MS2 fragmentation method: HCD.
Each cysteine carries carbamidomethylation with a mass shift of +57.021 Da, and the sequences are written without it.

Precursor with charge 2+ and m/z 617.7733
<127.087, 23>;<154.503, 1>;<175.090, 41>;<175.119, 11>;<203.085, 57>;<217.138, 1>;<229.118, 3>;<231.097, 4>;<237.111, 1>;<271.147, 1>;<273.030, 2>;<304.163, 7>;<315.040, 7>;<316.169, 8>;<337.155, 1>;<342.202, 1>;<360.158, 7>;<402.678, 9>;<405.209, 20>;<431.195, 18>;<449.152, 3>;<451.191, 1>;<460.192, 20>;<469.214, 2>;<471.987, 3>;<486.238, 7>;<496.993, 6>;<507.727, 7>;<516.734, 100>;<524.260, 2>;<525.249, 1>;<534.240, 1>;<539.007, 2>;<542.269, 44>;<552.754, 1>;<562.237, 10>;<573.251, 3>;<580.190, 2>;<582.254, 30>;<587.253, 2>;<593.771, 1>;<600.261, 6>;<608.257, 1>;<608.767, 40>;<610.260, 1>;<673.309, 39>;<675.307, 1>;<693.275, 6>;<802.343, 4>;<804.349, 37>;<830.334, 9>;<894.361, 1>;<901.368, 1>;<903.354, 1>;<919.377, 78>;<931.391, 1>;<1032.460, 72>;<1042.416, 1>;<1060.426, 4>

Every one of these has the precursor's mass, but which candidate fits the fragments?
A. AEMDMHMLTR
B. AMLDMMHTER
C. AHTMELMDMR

Pick B, AMLDMMHTER. Matched b and y ion counts: 3 for A, 21 for B and 3 for C.

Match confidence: 99%
Matched peaks: 175.090 -> a(2), 175.119 -> y(1), 203.085 -> b(2), 229.118 -> internal LD, 231.097 -> internal TE, 304.163 -> y(2), 316.169 -> b(3), 337.155 -> y(5)^2, 360.158 -> internal MLD, 402.678 -> y(6)^2, 405.209 -> y(3), 431.195 -> b(4), 451.191 -> y(7)-18^2, 460.192 -> y(7)^2, 507.727 -> y(8)-18^2, 516.734 -> y(8)^2, 524.260 -> y(4)-18, 534.240 -> a(5), 542.269 -> y(4), 562.237 -> b(5), 573.251 -> y(9)-18^2, 582.254 -> y(9)^2, 608.767 -> p-18^2, 673.309 -> y(5), 693.275 -> b(6), 802.343 -> a(7), 804.349 -> y(6), 830.334 -> b(7), 901.368 -> y(7)-18, 919.377 -> y(7), 931.391 -> b(8), 1032.460 -> y(8), 1042.416 -> b(9)-18, 1060.426 -> b(9)